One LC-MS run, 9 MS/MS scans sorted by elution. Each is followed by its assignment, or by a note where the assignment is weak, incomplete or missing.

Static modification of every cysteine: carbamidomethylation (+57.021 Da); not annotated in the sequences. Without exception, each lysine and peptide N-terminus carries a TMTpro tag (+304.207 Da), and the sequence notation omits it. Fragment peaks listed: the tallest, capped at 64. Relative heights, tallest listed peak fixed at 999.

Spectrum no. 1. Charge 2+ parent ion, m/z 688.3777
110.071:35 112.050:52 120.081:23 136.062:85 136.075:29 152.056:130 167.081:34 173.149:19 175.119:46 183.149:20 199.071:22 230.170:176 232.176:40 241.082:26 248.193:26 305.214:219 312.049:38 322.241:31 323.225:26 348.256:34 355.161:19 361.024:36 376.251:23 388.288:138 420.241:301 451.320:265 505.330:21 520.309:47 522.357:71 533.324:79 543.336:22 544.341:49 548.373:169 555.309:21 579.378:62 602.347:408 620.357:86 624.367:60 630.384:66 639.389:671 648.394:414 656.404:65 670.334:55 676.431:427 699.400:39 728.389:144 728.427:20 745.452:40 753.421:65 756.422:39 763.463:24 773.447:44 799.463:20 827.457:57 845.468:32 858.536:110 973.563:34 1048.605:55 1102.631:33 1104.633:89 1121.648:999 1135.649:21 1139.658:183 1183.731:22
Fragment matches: 451.320 -> y1 +K; 522.357 -> y2 +A; 579.378 -> y3 +G; 420.241 -> b1 +D; 533.324 -> b2 +L; 630.384 -> b3 +P; 648.394 -> y4-H3PO4; 745.452 -> y5-H3PO4; 858.536 -> y6-H3PO4; 699.400 -> b4-H3PO4; 756.422 -> b5-H3PO4; 827.457 -> b6-H3PO4; 505.330 -> a2; 639.389 -> precursor-H3PO4^2; 305.214 -> whole tag
Peptide candidates: {"DLPS(ph)GAK": "15%", "DLPS(ph)AGK": "10%"}
Neutral mass: 1374.741 Da

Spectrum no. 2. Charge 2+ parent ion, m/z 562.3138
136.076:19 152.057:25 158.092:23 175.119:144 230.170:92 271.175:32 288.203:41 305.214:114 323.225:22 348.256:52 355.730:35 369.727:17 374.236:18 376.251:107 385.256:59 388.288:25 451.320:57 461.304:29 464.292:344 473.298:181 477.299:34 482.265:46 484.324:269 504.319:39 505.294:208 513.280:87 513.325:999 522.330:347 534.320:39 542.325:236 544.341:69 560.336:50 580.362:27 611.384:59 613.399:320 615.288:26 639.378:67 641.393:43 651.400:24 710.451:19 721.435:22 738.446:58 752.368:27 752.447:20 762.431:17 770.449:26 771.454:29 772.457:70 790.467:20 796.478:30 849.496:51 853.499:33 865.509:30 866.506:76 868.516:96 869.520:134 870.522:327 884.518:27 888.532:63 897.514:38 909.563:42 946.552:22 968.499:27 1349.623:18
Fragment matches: 175.119 -> y1 +R; 288.203 -> y2 +L; 484.324 -> y4 +PV; 473.298 -> b2 +PA; 158.092 -> y1-NH3; 271.175 -> y2-NH3; 542.325 -> b3-H3PO4; 639.378 -> b4-H3PO4; 738.446 -> b5-H3PO4; 513.325 -> precursor-H3PO4^2; 305.214 -> whole tag
Peptide candidates: {"PAS(ph)PVLR": "90%"}
Neutral mass: 1122.613 Da

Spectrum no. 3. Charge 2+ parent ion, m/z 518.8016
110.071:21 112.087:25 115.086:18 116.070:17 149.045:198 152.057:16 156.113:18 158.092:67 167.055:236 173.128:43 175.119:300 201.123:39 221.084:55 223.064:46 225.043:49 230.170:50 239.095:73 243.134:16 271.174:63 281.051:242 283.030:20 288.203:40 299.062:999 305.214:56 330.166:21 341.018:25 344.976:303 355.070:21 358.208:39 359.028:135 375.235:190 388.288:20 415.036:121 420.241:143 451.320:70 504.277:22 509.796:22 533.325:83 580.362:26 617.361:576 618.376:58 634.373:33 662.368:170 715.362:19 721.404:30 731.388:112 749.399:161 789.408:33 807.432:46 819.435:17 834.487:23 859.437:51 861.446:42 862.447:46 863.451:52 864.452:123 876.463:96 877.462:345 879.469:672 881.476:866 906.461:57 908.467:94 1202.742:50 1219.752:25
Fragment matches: nothing assigned
Peptide candidates: unidentified
Neutral mass: 1035.589 Da

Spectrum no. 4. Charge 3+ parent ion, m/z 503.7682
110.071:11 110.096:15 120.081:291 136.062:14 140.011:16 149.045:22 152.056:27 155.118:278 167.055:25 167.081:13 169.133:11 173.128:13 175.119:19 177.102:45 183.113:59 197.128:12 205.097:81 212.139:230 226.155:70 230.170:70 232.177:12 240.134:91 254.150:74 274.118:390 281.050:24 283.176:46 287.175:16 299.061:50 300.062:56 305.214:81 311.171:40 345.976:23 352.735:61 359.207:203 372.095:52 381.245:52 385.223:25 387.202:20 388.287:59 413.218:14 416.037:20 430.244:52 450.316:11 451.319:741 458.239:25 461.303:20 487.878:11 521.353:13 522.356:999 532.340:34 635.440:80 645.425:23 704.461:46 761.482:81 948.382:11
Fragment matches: nothing assigned
Peptide candidates: not identified
Neutral mass: 1508.283 Da

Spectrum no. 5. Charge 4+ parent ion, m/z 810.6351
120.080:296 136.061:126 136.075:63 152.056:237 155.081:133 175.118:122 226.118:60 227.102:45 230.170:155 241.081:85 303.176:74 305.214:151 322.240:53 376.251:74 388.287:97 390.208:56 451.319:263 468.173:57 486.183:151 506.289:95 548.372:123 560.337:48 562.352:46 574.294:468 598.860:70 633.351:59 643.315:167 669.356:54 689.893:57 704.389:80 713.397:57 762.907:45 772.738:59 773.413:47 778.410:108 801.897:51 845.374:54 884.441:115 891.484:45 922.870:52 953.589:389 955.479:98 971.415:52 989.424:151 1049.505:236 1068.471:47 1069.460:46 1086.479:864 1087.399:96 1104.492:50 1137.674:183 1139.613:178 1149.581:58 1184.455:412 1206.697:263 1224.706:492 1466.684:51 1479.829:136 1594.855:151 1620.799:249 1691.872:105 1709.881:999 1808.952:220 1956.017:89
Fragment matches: nothing assigned
Peptide candidates: unidentified
Neutral mass: 3238.511 Da

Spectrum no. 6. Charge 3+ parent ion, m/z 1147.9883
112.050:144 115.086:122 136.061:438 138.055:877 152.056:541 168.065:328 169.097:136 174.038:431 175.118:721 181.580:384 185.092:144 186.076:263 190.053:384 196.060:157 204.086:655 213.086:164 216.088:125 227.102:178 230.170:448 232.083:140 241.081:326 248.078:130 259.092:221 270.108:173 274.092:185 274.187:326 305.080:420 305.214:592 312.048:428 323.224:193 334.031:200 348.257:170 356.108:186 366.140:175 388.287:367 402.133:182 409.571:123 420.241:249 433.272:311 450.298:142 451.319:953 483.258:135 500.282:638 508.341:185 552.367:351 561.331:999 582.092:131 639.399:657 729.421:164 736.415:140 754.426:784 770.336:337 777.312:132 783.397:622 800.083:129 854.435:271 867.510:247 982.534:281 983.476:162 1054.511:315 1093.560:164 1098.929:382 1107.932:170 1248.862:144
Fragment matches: nothing assigned
Peptide candidates: unidentified
Neutral mass: 3440.943 Da

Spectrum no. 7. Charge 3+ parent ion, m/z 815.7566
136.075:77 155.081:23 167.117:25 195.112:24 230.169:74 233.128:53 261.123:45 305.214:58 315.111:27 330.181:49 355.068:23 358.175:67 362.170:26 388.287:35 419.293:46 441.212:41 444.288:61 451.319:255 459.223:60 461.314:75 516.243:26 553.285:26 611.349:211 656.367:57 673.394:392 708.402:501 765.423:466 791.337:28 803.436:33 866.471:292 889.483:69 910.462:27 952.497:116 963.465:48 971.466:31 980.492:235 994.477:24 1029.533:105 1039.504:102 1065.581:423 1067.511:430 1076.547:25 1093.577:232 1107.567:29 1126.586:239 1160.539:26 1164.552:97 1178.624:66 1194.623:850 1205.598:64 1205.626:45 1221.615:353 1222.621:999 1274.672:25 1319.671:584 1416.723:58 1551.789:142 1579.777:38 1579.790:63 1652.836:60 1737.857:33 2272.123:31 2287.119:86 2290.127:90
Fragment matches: nothing assigned
Peptide candidates: not identified
Neutral mass: 2444.248 Da

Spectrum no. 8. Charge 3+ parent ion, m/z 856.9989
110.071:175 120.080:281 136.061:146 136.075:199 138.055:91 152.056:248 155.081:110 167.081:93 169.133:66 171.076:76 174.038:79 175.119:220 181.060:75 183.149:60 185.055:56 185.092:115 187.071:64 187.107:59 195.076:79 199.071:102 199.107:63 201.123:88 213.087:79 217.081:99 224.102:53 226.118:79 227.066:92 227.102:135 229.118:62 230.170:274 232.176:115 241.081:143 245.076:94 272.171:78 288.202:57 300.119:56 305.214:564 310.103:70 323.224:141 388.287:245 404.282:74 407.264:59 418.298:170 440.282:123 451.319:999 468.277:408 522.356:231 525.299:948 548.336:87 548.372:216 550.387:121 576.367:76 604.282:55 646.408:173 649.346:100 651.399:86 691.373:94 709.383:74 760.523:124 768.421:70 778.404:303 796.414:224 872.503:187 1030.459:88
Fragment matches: nothing assigned
Peptide candidates: no peptide assigned
Neutral mass: 2567.975 Da

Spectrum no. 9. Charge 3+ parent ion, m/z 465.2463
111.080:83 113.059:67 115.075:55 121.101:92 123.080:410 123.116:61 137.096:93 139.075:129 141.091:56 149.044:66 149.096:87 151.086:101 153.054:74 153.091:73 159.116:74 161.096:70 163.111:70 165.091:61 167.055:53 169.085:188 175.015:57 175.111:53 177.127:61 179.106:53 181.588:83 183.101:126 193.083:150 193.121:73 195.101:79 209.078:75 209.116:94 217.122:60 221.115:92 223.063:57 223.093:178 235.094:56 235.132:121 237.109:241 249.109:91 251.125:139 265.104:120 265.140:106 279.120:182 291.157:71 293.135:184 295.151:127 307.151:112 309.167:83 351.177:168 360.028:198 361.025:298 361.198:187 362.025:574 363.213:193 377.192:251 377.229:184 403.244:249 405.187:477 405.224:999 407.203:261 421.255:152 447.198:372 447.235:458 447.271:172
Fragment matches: nothing assigned
Peptide candidates: no confident match
Neutral mass: 1392.717 Da

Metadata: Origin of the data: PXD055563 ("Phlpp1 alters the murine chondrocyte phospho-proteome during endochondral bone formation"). The sample comes from Mus musculus. Sample conditions: material: chondrocytes; extract: phosphopeptide enriched (Fe-NTA); fraction: 07. Digestion protease: trypsin. The mass spectrometer used for acquisition was Orbitrap Fusion Lumos.